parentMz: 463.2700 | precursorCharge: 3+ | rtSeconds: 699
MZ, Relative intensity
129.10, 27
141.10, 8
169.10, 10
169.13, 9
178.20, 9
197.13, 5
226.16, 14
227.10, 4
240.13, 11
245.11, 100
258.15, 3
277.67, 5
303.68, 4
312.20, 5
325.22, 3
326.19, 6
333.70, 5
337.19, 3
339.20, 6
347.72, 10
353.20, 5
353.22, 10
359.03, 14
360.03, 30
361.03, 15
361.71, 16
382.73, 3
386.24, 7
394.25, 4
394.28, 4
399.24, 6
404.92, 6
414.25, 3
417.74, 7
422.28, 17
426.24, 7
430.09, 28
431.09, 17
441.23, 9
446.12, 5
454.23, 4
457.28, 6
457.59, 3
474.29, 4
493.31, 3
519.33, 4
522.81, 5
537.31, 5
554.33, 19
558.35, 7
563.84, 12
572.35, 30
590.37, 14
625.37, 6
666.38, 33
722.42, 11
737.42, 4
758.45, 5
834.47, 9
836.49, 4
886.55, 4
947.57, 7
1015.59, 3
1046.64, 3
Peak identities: y2 (245.11); y4 (441.23); y6 (666.38); y6^2 (333.70); y7 (737.42); y8 (834.47); y8^2 (417.74); b2 (258.15); b3 (386.24); b5 (554.33); b5^2 (277.67); b6^2 (326.19); b7 (722.42); b7^2 (361.71); b9 (947.57); b9^2 (474.29); b10^2 (522.81); b11^2 (572.35); y2-18 (227.10); b2-18 (240.13); b5-17 (537.31); b7-17^2 (353.20); b11-17^2 (563.84); prec-17^3 (457.59); internal PA-28 (141.10); internal PA (169.10); internal PV-28 (169.13); internal PV (197.13); internal KP (226.16); internal KPV (325.22); internal PAPA (337.19); internal KPAP (394.25); internal PKPV (422.28); internal EKPA (426.24); internal PKPVP (519.33); internal PAPKPV (590.37)
Best match: KEKPAPAPKPVPE - 0.99
Monoisotopic mass: 1386.7871 Da | Matched intensity: 63% | Bonds covered: 8 of 12 | Neutral mass: 1386.788 Da

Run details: The sample is from Physcomitrium patens. Sample conditions: material: gametophore; extract: endogenous peptides. Undigested sample; no protease applied. Fragmentation: HCD; instrument: Q Exactive HF.